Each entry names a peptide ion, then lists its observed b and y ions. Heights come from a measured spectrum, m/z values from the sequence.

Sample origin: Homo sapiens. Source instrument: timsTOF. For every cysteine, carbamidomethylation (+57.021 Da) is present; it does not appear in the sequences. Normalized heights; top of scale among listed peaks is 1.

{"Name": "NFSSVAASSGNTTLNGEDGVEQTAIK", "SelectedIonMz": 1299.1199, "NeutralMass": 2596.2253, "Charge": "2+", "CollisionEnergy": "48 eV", "peakList": [[1260.607, 1.00, "y(12)"], [764.357, 0.92, "b(8)"], [331.234, 0.60, "y(3)"], [606.288, 0.60, "b(6)"], [851.389, 0.56, "b(9)"], [560.340, 0.52, "y(5)"], [1337.633, 0.52, "b(14)"], [1022.454, 0.50, "b(11)"], [535.251, 0.41, "b(5)"], [677.325, 0.40, "b(7)"], [1373.691, 0.40, "y(13)"], [1146.564, 0.38, "y(11)"], [689.383, 0.30, "y(6)"], [960.500, 0.25, "y(9)"], [1123.501, 0.24, "b(12)"]]}

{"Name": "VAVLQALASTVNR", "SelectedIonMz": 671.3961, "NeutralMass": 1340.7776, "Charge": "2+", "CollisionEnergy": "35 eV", "peakList": [[831.468, 1.00, "y(8)"], [647.347, 0.54, "y(6)"], [959.527, 0.52, "y(9)"], [760.431, 0.41, "y(7)"], [582.361, 0.36, "b(6)"], [1072.611, 0.36, "y(10)"], [511.324, 0.32, "b(5)"], [576.310, 0.31, "y(5)"], [695.445, 0.24, "b(7)"], [270.181, 0.22, "b(3)"], [383.265, 0.22, "b(4)"], [388.230, 0.17, "y(3)"], [489.278, 0.16, "y(4)"], [289.162, 0.14, "y(2)"], [1242.716, 0.09, "y(12)"], [1171.679, 0.09, "y(11)"], [766.482, 0.07, "b(8)"]]}

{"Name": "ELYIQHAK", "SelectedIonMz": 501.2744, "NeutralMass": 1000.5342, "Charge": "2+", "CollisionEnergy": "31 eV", "peakList": [[759.415, 1.00, "y(6)"], [596.352, 0.80, "y(5)"], [483.267, 0.39, "y(4)"], [243.134, 0.34, "b(2)"], [218.150, 0.15, "y(2)"], [519.281, 0.14, "b(4)"], [872.499, 0.14, "y(7)"], [355.209, 0.12, "y(3)"], [406.197, 0.11, "b(3)"], [855.436, 0.06, "b(7)"], [784.399, 0.04, "b(6)"]]}

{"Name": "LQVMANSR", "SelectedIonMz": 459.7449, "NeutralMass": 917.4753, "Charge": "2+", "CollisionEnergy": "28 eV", "peakList": [[677.340, 1.00, "y(6)"], [447.231, 0.36, "y(4)"], [578.271, 0.35, "y(5)"], [805.398, 0.20, "y(7)"], [242.150, 0.07, "b(2)"], [472.259, 0.06, "b(4)"], [341.218, 0.04, "b(3)"], [376.194, 0.04, "y(3)"], [744.371, 0.04, "b(7)"]]}

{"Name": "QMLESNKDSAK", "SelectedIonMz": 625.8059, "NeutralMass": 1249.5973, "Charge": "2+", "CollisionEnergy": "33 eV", "peakList": [[662.347, 1.00, "y(6)"], [420.209, 0.71, "y(4)"], [946.430, 0.71, "b(8)"], [703.308, 0.66, "b(6)"], [260.106, 0.55, "b(2)"], [991.505, 0.53, "y(9)"], [878.421, 0.50, "y(8)"], [305.182, 0.49, "y(3)"], [1122.546, 0.43, "y(10)"], [749.379, 0.41, "y(7)"], [548.304, 0.39, "y(5)"], [1104.499, 0.37, "b(10)"], [1033.462, 0.26, "b(9)"]]}

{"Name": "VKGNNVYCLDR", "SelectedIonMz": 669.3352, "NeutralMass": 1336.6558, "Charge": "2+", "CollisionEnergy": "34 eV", "peakList": [[726.324, 1.00, "y(5)"], [1110.500, 0.94, "y(9)"], [563.261, 0.68, "y(4)"], [1053.478, 0.66, "y(8)"], [228.171, 0.62, "b(2)"], [612.346, 0.36, "b(6)"], [825.392, 0.35, "y(6)"], [513.278, 0.34, "b(5)"], [775.410, 0.34, "b(7)"], [285.192, 0.22, "b(3)"], [939.435, 0.18, "y(7)"], [1163.551, 0.14, "b(10)"]]}

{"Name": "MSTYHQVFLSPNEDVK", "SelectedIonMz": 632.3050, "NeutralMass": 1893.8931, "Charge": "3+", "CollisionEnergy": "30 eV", "peakList": [[882.434, 1.00, "y(15)^2"], [788.378, 0.71, "y(7)"], [701.346, 0.66, "y(6)"], [490.251, 0.65, "y(4)"], [351.177, 0.63, "y(6)^2"], [838.918, 0.59, "y(14)^2"], [554.268, 0.56, "b(9)^2"], [767.853, 0.53, "b(13)^2"], [394.693, 0.51, "y(7)^2"], [1107.529, 0.47, "b(9)"], [361.208, 0.45, "y(3)"], [994.445, 0.45, "b(8)"], [604.294, 0.44, "y(5)"], [847.377, 0.43, "b(7)"], [374.658, 0.41, "b(6)^2"], [901.463, 0.40, "y(8)"], [706.862, 0.40, "y(12)^2"], [748.308, 0.35, "b(6)"], [597.784, 0.30, "b(10)^2"], [620.250, 0.21, "b(5)"], [1194.561, 0.20, "b(10)"], [788.394, 0.19, "y(13)^2"], [1048.531, 0.17, "y(9)"]]}

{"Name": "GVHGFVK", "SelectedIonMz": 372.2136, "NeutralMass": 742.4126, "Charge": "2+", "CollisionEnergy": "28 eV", "peakList": [[294.156, 1.00, "b(3)"], [351.178, 0.22, "b(4)"], [597.314, 0.20, "b(6)"], [498.246, 0.15, "b(5)"], [450.271, 0.14, "y(4)"], [393.250, 0.10, "y(3)"]]}

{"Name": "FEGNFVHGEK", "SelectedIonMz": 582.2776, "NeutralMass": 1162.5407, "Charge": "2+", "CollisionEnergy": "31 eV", "peakList": [[887.437, 1.00, "y(8)"], [470.236, 0.94, "y(4)"], [716.373, 0.71, "y(6)"], [277.118, 0.61, "b(2)"], [334.140, 0.57, "b(3)"], [888.400, 0.57, "b(8)"], [694.320, 0.49, "b(6)"], [1016.480, 0.48, "y(9)"], [595.251, 0.43, "b(5)"], [830.416, 0.43, "y(7)"], [1017.442, 0.43, "b(9)"], [831.378, 0.31, "b(7)"], [448.183, 0.27, "b(4)"], [569.304, 0.17, "y(5)"]]}

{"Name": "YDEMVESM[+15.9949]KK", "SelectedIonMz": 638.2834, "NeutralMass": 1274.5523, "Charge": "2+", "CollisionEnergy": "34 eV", "peakList": [[279.098, 1.00, "b(2)"], [737.386, 0.94, "y(6)"], [509.275, 0.82, "y(4)"], [638.318, 0.79, "y(5)"], [868.427, 0.70, "y(7)"], [408.140, 0.70, "b(3)"], [1112.496, 0.40, "y(9)"], [997.469, 0.39, "y(8)"], [422.243, 0.26, "y(3)"], [638.249, 0.25, "b(5)"], [275.208, 0.23, "y(2)"], [767.292, 0.19, "b(6)"], [539.181, 0.18, "b(4)"], [1129.454, 0.13, "b(9)"]]}

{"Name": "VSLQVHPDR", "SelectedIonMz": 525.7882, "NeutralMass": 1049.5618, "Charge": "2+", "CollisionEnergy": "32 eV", "peakList": [[387.199, 1.00, "y(3)"], [623.326, 0.69, "y(5)"], [524.258, 0.67, "y(4)"], [751.385, 0.29, "y(6)"], [864.469, 0.21, "y(7)"], [951.501, 0.17, "y(8)"], [300.192, 0.12, "b(3)"], [527.319, 0.09, "b(5)"], [664.378, 0.08, "b(6)"], [290.146, 0.06, "y(2)"], [428.250, 0.06, "b(4)"], [876.457, 0.05, "b(8)"]]}